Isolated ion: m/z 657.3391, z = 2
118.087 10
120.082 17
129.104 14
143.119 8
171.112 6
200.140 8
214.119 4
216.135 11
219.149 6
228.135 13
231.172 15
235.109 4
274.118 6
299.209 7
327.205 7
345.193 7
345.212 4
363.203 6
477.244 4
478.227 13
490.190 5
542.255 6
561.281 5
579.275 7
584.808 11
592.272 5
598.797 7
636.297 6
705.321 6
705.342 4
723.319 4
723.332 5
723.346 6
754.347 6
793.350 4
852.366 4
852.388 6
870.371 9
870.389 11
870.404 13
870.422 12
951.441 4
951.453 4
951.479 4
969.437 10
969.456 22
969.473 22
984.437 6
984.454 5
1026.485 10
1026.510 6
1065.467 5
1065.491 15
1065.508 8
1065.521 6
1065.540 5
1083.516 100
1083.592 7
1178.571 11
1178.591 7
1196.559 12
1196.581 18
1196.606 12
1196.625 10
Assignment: SKFDTGSFVGGIV
Reliability: very high, 99%
Formula: C60H92N14O19 | Monoisotopic mass: 1312.6663 Da | Explained intensity: 56% | Source protein: Porimin (TMEM123, Q8N131) | Taxon: Homo sapiens | Order taken from the database: S1-K2
Annotation:
118.087 10 y1
120.082 17 F immonium
129.104 14 ?
143.119 8 GI-CO internal
171.112 6 GI internal
200.140 8 ?
214.119 4 VGG internal
216.135 11 b2
219.149 6 ?
228.135 13 GGI internal
231.172 15 y2
235.109 4 SF internal
274.118 6 ?
299.209 7 ?
327.205 7 y4-H2O
345.193 7 b3-H2O
345.212 4 y4
363.203 6 b3
477.244 4 ?
478.227 13 b4
490.190 5 ?
542.255 6 b11^2
561.281 5 ?
579.275 7 b5
584.808 11 ?
592.272 5 ?
598.797 7 b12^2
636.297 6 b6
705.321 6 b7-H2O
705.342 4 ?
723.319 4 ?
723.332 5 b7
723.346 6 ?
754.347 6 ?
793.350 4 ?
852.366 4 ?
852.388 6 b8-H2O
870.371 9 ?
870.389 11 ?
870.404 13 b8
870.422 12 ?
951.441 4 ?
951.453 4 b9-H2O
951.479 4 y10
969.437 10 ?
969.456 22 ?
969.473 22 b9
984.437 6 ?
984.454 5 ?
1026.485 10 b10
1026.510 6 ?
1065.467 5 ?
1065.491 15 ?
1065.508 8 b11-H2O
1065.521 6 ?
1065.540 5 ?
1083.516 100 b11
1083.592 7 ?
1178.571 11 ?
1178.591 7 b12-H2O
1196.559 12 ?
1196.581 18 ?
1196.606 12 b12
1196.625 10 ?

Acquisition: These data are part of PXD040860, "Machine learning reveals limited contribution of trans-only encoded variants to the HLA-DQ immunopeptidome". Taxonomy: Homo sapiens. Conditions of this sample: run type: fraction series; strain: IHW09090; material: HLA-homozygous B lymphoblastoid cells; medium: RPMI with 15% fetal bovine serum and sodium pyruvate; extract: HLA-DQ-bound peptides (SPVL3 antibody affinity eluate); fraction: RP-HPLC fraction 23. Which protease was used? None; the peptides were measured undigested. Instrument used: TripleTOF 5600.